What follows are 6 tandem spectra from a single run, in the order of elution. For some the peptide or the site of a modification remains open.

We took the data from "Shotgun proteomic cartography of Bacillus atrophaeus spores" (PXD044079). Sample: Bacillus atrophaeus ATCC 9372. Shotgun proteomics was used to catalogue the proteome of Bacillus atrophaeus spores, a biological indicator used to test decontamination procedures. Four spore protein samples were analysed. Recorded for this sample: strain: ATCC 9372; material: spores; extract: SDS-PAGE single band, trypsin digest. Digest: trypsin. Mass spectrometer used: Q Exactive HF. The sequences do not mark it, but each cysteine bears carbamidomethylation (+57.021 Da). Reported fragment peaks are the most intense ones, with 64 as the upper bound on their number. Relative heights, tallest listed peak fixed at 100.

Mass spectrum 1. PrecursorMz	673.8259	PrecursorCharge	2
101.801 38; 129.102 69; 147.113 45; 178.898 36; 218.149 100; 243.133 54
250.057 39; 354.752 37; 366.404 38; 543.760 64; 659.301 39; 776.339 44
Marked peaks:
y(1) +K: 147.11
y(2) +A: 218.15
y(7): 776.34
b(2) +LE: 243.13
y(1)-18: 129.10
y(10)-18^2: 543.76
Peptide matches:
1. LEEAKENEADAK (confidence 0.90)
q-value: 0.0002
Order not shown by the fragments: L1-E2, E3-K5, E6-D10

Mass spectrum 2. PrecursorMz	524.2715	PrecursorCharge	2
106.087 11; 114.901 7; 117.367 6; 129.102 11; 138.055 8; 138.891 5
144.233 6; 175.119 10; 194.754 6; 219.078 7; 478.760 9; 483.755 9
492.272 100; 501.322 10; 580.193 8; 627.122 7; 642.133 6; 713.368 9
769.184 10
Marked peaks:
y(1) +R: 175.12
y(4) +LGR: 501.32
b(2) +AM[+15.9949]: 219.08
y(6)-17: 713.37
parent-64^2: 492.27
Peptide matches:
1. AM[+15.9949]VNDLGRR (confidence 0.90)
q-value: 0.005
Order not shown by the fragments: A1-M2, V3-D5, L6-R8

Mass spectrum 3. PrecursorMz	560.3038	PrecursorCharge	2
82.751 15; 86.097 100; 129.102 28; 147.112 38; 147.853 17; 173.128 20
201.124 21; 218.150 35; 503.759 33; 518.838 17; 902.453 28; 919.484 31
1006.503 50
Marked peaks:
y(1) +K: 147.11
y(2) +A: 218.15
y(8): 919.48
y(9) +S: 1006.50
y(9)^2: 503.76
b(2) +IS: 201.12
b(8): 902.45
y(1)-18: 129.10
a(2): 173.13
immonium L/I: 86.10
Peptide matches:
1. ISSLTRDEAK (confidence 0.90)
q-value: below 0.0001
Order not shown by the fragments: S3-E8

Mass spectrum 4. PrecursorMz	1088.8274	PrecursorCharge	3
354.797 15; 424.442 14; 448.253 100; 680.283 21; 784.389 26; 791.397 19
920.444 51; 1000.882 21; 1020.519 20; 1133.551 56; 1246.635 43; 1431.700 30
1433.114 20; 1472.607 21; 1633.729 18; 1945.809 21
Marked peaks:
y(4): 448.25
y(7) +QNT: 791.40
y(8) +E: 920.44
y(10) +NV: 1133.55
y(11) +L: 1246.64
y(13) +GQ: 1431.70
b(9): 784.39
Peptide matches:
1. GSGAKPGTQPDTCSQCGGSGQLNVEQNTPFGK (confidence 0.60)
2. anything else (confidence 0.40)

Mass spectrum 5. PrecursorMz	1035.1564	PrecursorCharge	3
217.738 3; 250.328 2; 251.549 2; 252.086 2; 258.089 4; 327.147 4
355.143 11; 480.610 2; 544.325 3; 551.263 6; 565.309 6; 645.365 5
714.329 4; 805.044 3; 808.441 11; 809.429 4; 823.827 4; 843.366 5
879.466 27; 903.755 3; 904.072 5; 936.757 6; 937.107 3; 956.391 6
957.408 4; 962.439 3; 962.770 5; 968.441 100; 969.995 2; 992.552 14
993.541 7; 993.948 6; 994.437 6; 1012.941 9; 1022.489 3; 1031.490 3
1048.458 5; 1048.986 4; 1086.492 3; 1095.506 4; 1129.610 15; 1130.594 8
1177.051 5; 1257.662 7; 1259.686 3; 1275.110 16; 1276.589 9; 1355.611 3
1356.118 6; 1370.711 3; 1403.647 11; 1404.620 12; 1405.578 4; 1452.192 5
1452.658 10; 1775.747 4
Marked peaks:
y(4): 544.33
y(5) +T: 645.37
y(6) +Y: 808.44
y(7) +A: 879.47
y(8) +L: 992.55
y(9) +H: 1129.61
y(9)^2: 565.31
y(10) +Q: 1257.66
y(18)^2: 1095.51
y(19)^2 +Y: 1177.05
y(21)^2 +PV: 1275.11
y(23)^2 +PC: 1403.65
y(24)^2 +P: 1452.19
y(17)-17^2: 1022.49
y(18)-18^2: 1086.49
internal PPC: 355.14
internal PPCPV: 551.26
internal PPCPVY: 714.33
Peptide matches:
1. VTPPCPVYEQCGGCQLQHLAYTQQLR (confidence 0.90)
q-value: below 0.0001
Order not shown by the fragments: V1-T2, P4-C5, P6-V7, E9-L16, Q23-R26

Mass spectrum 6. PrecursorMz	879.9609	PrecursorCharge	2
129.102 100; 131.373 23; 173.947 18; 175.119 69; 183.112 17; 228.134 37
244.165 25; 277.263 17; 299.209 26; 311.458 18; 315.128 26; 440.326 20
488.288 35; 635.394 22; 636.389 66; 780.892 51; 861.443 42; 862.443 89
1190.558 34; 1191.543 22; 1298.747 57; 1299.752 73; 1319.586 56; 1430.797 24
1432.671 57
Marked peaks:
y(1) +R: 175.12
y(10): 1190.56
y(11) +E: 1319.59
y(12) +L: 1432.67
y(13)^2 +K: 780.89
b(4): 440.33
Peptide matches:
1. VVKLETDDDLDEVLR (confidence 0.90)
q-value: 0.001
Order not shown by the fragments: T6-L14